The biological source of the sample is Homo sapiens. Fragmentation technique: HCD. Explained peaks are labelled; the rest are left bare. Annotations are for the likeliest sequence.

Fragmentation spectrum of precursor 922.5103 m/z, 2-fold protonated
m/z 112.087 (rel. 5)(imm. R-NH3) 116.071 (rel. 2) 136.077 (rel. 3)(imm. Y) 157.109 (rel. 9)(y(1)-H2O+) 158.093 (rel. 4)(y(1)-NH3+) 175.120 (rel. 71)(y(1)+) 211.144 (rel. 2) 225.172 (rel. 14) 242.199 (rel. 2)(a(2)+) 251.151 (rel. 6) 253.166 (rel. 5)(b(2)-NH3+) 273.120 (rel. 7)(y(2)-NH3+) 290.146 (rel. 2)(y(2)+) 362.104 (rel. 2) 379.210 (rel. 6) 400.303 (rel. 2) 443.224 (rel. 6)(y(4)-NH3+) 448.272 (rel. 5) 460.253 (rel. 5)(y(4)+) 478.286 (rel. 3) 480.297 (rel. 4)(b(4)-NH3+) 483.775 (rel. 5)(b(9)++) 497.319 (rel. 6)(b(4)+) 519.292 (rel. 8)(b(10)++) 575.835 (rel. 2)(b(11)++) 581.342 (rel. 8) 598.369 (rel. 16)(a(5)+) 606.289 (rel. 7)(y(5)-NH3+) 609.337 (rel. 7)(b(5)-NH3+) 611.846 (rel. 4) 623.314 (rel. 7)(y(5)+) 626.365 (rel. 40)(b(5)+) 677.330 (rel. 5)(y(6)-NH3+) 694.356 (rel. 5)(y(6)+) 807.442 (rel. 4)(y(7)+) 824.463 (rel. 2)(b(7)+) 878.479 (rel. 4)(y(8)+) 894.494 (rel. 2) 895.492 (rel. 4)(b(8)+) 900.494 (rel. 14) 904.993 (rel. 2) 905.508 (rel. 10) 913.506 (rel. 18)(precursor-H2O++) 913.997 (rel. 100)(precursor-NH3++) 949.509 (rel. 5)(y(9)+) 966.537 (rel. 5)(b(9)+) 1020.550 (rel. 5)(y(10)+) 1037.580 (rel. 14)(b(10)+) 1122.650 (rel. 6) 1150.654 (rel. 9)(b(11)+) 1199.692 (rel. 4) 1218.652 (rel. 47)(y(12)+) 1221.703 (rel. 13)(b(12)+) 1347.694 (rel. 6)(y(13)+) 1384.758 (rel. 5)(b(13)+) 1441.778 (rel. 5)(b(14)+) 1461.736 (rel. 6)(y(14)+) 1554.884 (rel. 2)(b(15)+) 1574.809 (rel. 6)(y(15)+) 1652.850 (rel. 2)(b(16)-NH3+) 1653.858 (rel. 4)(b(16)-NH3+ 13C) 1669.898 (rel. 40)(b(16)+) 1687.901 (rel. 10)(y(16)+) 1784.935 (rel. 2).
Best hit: RIINEPTAAAIAYGLDR
Chance of being right: 0.99
Lower-ranked matches: none in contention
Modifications: none
Formula: C81H134N24O25
Calculated monoisotopic mass: 1842.9952 Da
Error: +5.9 ppm
Precursor neutral mass: 1843.006 Da
Stretches of unproven order: P6-T7